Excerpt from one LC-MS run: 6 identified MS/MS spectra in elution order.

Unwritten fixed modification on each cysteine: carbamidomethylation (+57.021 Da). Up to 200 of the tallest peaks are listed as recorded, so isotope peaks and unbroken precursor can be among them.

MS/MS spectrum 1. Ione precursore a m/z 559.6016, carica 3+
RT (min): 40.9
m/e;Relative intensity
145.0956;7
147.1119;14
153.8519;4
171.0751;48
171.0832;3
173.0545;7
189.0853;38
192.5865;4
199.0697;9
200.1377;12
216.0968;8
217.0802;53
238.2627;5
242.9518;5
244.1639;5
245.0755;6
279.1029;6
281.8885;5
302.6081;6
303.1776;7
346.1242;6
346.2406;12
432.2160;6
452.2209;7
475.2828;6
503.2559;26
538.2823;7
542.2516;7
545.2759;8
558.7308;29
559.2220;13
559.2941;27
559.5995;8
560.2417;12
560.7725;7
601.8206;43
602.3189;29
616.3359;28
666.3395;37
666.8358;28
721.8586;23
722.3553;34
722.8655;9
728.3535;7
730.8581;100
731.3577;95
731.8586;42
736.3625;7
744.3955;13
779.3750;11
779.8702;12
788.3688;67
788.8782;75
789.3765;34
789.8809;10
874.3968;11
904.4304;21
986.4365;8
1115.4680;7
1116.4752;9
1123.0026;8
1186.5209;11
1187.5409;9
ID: TDEEIRAEEEEAKK
Match confidence: 0.99
Ions assigned: 147.1119 -> y1+, 189.0853 -> a2+, 199.0697 -> b2-H2O+, 200.1377 -> int AK, 217.0802 -> b2+, 245.0755 -> int DE, 346.1242 -> b3+, 346.2406 -> y3+, 475.2828 -> y4+, 545.2759 -> y9++, 559.5995 -> p+++, 601.8206 -> y10++, 602.3189 -> y10++ iso1, 666.3395 -> y11++, 666.8358 -> y11++ iso1, 721.8586 -> y12-H2O++, 722.3553 -> y12-H2O++ iso1, 730.8581 -> y12++, 731.3577 -> y12++ iso1, 731.8586 -> y12++ iso2, 779.3750 -> y13-H2O++, 779.8702 -> y13-H2O++ iso1, 788.3688 -> y13++

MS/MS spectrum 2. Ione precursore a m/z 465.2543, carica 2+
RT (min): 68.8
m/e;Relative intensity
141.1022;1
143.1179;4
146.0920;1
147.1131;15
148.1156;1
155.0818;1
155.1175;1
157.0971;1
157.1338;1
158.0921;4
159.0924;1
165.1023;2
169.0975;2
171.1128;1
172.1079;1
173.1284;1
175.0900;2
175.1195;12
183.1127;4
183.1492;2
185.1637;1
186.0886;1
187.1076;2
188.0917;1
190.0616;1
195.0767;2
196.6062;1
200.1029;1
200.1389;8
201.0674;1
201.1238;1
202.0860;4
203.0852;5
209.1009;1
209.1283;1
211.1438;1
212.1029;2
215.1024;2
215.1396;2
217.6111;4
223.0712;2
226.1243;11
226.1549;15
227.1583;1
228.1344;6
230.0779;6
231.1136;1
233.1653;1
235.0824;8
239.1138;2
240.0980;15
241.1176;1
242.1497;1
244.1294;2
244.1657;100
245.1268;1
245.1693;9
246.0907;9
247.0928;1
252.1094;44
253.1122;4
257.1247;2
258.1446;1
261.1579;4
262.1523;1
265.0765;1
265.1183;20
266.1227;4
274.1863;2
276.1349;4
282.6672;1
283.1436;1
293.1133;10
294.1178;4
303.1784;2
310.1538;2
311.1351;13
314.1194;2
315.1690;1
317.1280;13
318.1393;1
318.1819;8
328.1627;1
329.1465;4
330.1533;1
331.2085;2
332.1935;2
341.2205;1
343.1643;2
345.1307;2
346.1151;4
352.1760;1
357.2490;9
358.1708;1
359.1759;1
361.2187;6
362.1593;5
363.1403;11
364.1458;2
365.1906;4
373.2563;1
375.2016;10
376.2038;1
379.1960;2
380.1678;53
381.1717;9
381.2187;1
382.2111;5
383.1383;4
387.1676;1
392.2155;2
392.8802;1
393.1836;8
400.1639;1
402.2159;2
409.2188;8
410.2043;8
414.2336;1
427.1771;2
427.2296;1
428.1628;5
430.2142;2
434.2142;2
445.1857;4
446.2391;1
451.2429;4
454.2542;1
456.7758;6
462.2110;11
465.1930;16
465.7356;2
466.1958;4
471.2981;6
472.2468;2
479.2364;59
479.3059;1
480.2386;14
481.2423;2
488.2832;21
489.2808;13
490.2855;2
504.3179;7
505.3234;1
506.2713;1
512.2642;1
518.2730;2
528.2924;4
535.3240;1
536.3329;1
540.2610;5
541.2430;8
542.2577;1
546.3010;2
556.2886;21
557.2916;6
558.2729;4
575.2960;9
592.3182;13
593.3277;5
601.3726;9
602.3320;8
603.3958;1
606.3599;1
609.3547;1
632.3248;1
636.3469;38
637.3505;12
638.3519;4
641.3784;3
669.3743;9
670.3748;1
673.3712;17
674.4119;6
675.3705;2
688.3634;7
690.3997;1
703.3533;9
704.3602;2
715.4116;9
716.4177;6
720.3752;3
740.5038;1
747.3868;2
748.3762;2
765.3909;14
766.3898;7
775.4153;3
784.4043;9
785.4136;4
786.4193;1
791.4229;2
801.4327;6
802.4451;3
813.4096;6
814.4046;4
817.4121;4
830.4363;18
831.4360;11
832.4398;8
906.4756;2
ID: VDNILAER
Match confidence: 0.85
Ions assigned: 158.0921 -> y1-NH3+, 175.1195 -> y1+, 187.1076 -> a2+, 215.1024 -> b2+, 311.1351 -> b3-H2O+, 329.1465 -> b3+, 330.1533 -> b3+ iso1, 358.1708 -> y3-NH3+, 375.2016 -> y3+, 376.2038 -> y3+ iso1, 488.2832 -> y4+, 601.3726 -> y5+, 715.4116 -> y6+, 716.4177 -> y6+ iso1, 813.4096 -> y7-NH3+, 830.4363 -> y7+, 831.4360 -> y7+ iso1, 832.4398 -> y7+ iso2
Looks chimeric with: NHQVLQAMNLPK, charge 3, m/z 464.92; its peaks: 147.1131 -> y1+, 244.1657 -> y2+, 252.1094 -> b2+, 357.2490 -> y3+, 380.1678 -> b3+, 479.2364 -> b4+, 592.3182 -> b5+, 602.3320 -> y5+, 673.3712 -> y6+, 791.4229 -> b7+, 801.4327 -> y7+

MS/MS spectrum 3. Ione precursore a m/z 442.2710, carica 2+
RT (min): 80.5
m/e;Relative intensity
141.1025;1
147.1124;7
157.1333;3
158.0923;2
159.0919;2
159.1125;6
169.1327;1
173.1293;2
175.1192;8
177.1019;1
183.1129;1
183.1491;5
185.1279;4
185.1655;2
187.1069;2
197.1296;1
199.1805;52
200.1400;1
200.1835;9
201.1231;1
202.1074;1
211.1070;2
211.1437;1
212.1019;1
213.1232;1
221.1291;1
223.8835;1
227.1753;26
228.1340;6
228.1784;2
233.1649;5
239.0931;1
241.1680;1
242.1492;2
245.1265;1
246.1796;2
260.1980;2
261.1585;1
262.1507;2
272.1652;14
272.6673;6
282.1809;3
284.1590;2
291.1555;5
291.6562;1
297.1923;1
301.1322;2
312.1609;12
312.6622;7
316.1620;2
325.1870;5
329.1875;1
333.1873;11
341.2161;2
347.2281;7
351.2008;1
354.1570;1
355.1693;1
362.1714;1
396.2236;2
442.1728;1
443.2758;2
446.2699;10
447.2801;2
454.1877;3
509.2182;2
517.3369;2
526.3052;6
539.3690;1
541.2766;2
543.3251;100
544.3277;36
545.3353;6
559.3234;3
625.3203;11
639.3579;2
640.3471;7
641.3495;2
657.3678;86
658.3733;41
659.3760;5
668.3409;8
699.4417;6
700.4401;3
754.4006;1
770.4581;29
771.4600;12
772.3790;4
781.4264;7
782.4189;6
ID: ILNPLASR
Match confidence: 0.99
Ions assigned: 157.1333 -> int LA-CO, 158.0923 -> y1-NH3+, 175.1192 -> y1+, 183.1491 -> int PL-CO, 185.1279 -> int LA, 199.1805 -> a2+, 200.1400 -> int LN-CO, 200.1835 -> a2+ iso1, 211.1437 -> int PL, 212.1019 -> int NP, 227.1753 -> b2+, 228.1340 -> int LN, 228.1784 -> b2+ iso1, 245.1265 -> y2-NH3+, 262.1507 -> y2+, 272.1652 -> y5++, 272.6673 -> y5++ iso1, 282.1809 -> int PLA, 316.1620 -> y3-NH3+, 325.1870 -> int LNP, 329.1875 -> y6++, 333.1873 -> y3+, 341.2161 -> b3+, 396.2236 -> int NPLA, 446.2699 -> y4+, 526.3052 -> y5-NH3+, 543.3251 -> y5+, 544.3277 -> y5+ iso1, 545.3353 -> y5+ iso2, 639.3579 -> y6-H2O+, 640.3471 -> y6-NH3+, 641.3495 -> y6-NH3+ iso1, 657.3678 -> y6+, 658.3733 -> y6+ iso1, 659.3760 -> y6+ iso2, 770.4581 -> y7+, 771.4600 -> y7+ iso1

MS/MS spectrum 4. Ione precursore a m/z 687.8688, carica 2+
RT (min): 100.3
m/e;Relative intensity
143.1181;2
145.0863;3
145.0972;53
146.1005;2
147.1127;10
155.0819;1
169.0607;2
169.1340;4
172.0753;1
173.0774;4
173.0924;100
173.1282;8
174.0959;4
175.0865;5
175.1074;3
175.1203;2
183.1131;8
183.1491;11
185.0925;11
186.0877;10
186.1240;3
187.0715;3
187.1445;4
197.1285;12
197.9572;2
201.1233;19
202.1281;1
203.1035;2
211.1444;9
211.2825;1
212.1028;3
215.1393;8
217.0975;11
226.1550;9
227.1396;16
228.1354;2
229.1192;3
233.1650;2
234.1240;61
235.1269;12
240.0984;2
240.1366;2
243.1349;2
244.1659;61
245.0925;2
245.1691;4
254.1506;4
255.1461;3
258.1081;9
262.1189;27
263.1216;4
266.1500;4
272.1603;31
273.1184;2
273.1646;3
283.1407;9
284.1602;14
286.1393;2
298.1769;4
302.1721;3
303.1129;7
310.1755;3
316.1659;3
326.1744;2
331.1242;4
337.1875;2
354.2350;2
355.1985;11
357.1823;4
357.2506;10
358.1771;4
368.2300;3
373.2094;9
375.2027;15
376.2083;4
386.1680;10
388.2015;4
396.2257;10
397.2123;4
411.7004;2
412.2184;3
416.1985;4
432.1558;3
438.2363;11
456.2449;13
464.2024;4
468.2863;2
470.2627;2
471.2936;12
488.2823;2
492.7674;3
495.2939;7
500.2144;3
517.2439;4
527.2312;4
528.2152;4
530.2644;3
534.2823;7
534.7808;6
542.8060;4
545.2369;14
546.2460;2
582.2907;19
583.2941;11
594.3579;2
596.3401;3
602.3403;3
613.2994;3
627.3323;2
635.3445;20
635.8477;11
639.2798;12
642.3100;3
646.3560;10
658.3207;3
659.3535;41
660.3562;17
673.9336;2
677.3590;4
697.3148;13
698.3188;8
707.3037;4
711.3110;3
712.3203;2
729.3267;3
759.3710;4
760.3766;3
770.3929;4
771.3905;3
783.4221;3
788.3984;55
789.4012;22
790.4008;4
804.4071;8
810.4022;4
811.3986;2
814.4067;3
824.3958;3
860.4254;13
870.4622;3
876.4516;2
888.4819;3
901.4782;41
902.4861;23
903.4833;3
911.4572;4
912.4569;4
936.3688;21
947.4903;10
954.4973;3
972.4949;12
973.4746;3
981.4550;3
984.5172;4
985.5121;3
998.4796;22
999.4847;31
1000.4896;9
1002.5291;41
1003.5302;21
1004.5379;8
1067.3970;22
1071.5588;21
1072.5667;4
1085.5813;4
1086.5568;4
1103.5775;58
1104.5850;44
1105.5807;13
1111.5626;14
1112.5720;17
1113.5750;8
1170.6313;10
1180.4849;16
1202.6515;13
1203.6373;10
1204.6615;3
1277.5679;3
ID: TAVTTLEGMNLPK
Match confidence: 0.99
Ions assigned: 145.0972 -> a2+, 146.1005 -> a2+ iso1, 147.1127 -> y1+, 155.0819 -> b2-H2O+, 169.0607 -> int EG-H2O, 173.0924 -> b2+, 173.1282 -> int VT-CO, 174.0959 -> b2+ iso1, 175.1074 -> int TT-CO, 183.1131 -> int VT-H2O, 183.1491 -> int LP-CO, 185.0925 -> int TT-H2O, 187.0715 -> int EG, 187.1445 -> int TL-CO, 197.1285 -> int TL-H2O, 201.1233 -> int VT, 202.1281 -> int VT iso1, 203.1035 -> int TT, 211.1444 -> int LP, 215.1393 -> int TL, 226.1550 -> y2-H2O+, 227.1396 -> y2-NH3+, 228.1354 -> int NL, 243.1349 -> int LE, 244.1659 -> y2+, 245.1691 -> y2+ iso1, 254.1506 -> b3-H2O+, 272.1603 -> b3+, 273.1646 -> b3+ iso1, 284.1602 -> int VTT-H2O, 302.1721 -> int VTT, 303.1129 -> int GMN, 355.1985 -> b4-H2O+, 357.2506 -> y3+, 373.2094 -> b4+, 416.1985 -> int GMNL, 432.1558 -> int EGMN, 456.2449 -> b5-H2O+, 471.2936 -> y4+, 492.7674 -> y9-H2O++, 602.3403 -> y5+, 659.3535 -> y6+, 660.3562 -> y6+ iso1, 770.3929 -> y7-H2O+, 771.3905 -> y7-H2O+ iso1, 788.3984 -> y7+, 789.4012 -> y7+ iso1, 790.4008 -> y7+ iso2, 901.4782 -> y8+, 902.4861 -> y8+ iso1, 903.4833 -> y8+ iso2, 984.5172 -> y9-H2O+, 985.5121 -> y9-H2O+ iso1, 1002.5291 -> y9+, 1003.5302 -> y9+ iso1, 1004.5379 -> y9+ iso2, 1086.5568 -> y10-NH3+, 1103.5775 -> y10+, 1104.5850 -> y10+ iso1, 1105.5807 -> y10+ iso2, 1202.6515 -> y11+
Looks chimeric with: AGEQIPGGALVVASHPEYIR, charge 3, m/z 688.70; its peaks: 175.1203 -> y1+, 258.1081 -> b3+, 386.1680 -> b4+, 677.3590 -> y5+, 972.4949 -> y8+, 1071.5588 -> y9+, 1170.6313 -> y10+

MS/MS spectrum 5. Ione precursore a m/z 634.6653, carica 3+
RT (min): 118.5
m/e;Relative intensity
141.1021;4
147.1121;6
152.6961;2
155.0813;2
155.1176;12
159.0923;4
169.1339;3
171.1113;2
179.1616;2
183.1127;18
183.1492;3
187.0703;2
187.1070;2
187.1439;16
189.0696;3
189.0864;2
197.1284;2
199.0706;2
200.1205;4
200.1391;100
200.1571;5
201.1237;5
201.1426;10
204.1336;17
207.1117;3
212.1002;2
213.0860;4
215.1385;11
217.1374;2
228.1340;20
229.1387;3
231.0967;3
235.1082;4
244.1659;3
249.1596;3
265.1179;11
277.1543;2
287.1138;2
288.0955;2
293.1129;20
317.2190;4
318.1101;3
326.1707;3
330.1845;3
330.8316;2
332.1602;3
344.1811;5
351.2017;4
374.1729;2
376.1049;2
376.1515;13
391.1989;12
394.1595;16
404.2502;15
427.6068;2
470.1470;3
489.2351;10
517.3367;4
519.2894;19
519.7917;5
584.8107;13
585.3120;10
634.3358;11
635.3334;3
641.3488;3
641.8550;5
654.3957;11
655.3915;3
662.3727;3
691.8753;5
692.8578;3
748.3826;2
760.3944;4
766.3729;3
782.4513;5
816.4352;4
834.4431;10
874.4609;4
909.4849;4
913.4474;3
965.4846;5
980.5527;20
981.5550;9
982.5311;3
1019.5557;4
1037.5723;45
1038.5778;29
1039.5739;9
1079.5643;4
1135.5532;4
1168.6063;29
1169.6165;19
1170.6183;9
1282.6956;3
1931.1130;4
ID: NLYETLMGPTQHLSIGK
Match confidence: 0.99
Ions assigned: 147.1121 -> y1+, 155.0813 -> int GP, 171.1113 -> int IG, 183.1127 -> int LS-H2O, 187.1070 -> y2-NH3+, 187.1439 -> int TL-CO, 189.0696 -> int MG, 197.1284 -> int TL-H2O, 200.1391 -> a2+, 201.1237 -> int LS, 201.1426 -> a2+ iso1, 204.1336 -> y2+, 213.0860 -> int ET-H2O, 215.1385 -> int TL, 228.1340 -> b2+, 229.1387 -> b2+ iso1, 231.0967 -> int ET, 249.1596 -> int LY-CO, 265.1179 -> int YE-CO, 277.1543 -> int LY, 293.1129 -> int YE, 317.2190 -> y3+, 326.1707 -> int ETL-H2O, 344.1811 -> int ETL, 374.1729 -> b3-NH3+, 376.1515 -> int YET-H2O, 391.1989 -> b3+, 394.1595 -> int YET, 404.2502 -> y4+, 517.3367 -> y5+, 519.2894 -> y10++, 519.7917 -> y10++ iso1, 584.8107 -> y11++, 585.3120 -> y11++ iso1, 641.3488 -> y12++, 654.3957 -> y6+, 691.8753 -> y13++, 782.4513 -> y7+, 980.5527 -> y9+, 981.5550 -> y9+ iso1, 1019.5557 -> y10-H2O+, 1037.5723 -> y10+, 1038.5778 -> y10+ iso1, 1039.5739 -> y10+ iso2, 1168.6063 -> y11+, 1169.6165 -> y11+ iso1, 1170.6183 -> y11+ iso2

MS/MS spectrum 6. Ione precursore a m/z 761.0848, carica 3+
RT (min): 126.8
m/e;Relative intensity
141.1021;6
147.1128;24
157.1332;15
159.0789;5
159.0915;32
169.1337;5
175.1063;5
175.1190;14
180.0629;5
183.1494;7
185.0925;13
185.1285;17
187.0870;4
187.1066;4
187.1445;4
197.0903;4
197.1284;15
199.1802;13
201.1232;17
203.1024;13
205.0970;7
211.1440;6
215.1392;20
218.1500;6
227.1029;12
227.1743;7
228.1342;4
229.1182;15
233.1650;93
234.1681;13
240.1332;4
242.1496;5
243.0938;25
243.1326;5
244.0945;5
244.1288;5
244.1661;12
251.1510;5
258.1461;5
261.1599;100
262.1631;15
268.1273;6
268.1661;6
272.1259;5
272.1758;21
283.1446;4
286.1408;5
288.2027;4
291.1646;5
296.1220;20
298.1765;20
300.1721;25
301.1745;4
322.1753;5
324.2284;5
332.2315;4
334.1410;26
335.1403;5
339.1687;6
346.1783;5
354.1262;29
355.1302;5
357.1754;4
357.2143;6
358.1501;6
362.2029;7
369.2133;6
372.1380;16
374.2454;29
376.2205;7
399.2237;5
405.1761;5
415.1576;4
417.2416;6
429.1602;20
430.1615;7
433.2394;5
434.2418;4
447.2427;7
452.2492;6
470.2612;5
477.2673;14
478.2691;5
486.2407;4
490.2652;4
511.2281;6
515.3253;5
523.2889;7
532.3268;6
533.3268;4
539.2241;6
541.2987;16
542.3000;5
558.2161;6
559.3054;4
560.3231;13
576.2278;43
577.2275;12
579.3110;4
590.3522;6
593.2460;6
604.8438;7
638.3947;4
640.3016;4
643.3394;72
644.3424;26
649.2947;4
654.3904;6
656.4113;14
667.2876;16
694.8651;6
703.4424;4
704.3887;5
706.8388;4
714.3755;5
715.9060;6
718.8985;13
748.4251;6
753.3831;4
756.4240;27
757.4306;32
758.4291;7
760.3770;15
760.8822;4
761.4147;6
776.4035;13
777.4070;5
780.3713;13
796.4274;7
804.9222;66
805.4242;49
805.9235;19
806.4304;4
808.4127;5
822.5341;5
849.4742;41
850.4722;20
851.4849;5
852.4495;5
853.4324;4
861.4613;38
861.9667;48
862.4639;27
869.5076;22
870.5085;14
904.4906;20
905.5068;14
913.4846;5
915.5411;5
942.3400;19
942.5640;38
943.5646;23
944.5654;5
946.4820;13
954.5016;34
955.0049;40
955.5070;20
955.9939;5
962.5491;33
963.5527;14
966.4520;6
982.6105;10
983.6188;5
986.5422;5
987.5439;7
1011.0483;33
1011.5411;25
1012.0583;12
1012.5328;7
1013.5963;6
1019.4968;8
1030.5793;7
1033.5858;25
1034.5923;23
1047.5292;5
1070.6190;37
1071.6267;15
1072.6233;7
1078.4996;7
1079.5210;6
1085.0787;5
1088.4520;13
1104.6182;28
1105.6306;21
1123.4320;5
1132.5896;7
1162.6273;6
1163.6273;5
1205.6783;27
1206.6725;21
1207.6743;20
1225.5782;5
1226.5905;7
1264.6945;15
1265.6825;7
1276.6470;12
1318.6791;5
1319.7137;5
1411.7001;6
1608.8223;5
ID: IFLWIGDATGHGAPAALITSAAK
Match confidence: 0.99
Ions assigned: 147.1128 -> y1+, 159.0915 -> immonium W, 201.1232 -> y2-NH3+, 218.1500 -> y2+, 233.1650 -> a2+, 234.1681 -> a2+ iso1, 240.1332 -> int APA, 244.0945 -> int GDA, 261.1599 -> b2+, 262.1631 -> b2+ iso1, 286.1408 -> int IGD, 357.1754 -> int IGDA, 374.2454 -> b3+, 376.2205 -> y4+, 447.2427 -> int FLW, 477.2673 -> y5+, 478.2691 -> y5+ iso1, 532.3268 -> a4+, 533.3268 -> a4+ iso1, 560.3231 -> b4+, 590.3522 -> y6+, 703.4424 -> y7+, 718.8985 -> y16++, 776.4035 -> y17++, 804.9222 -> y18++, 805.4242 -> y18++ iso1, 805.9235 -> y18++ iso2, 806.4304 -> y18++ iso3, 852.4495 -> y19-H2O++, 861.4613 -> y19++, 861.9667 -> y19++ iso1, 862.4639 -> y19++ iso2, 942.5640 -> y10+, 943.5646 -> y10+ iso1, 944.5654 -> y10+ iso2, 954.5016 -> y20++, 955.0049 -> y20++ iso1, 955.5070 -> y20++ iso2, 1011.0483 -> y21++, 1011.5411 -> y21++ iso1, 1013.5963 -> y11+, 1070.6190 -> y12+, 1071.6267 -> y12+ iso1, 1072.6233 -> y12+ iso2, 1264.6945 -> y14+, 1608.8223 -> y18+

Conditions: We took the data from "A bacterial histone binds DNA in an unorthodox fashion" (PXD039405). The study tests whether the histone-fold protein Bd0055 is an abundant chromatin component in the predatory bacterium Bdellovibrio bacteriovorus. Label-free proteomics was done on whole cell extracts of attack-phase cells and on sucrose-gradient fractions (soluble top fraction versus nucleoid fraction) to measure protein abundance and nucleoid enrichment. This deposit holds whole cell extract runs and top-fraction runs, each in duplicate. Recorded for this sample: organism: Bdellovibrio bacteriovorus; material: cells; extract: whole cell extract; method: Q Exactive, HCD, 120 min gradient. Enzymatic digestion was performed using trypsin. Fragmentation was done with HCD.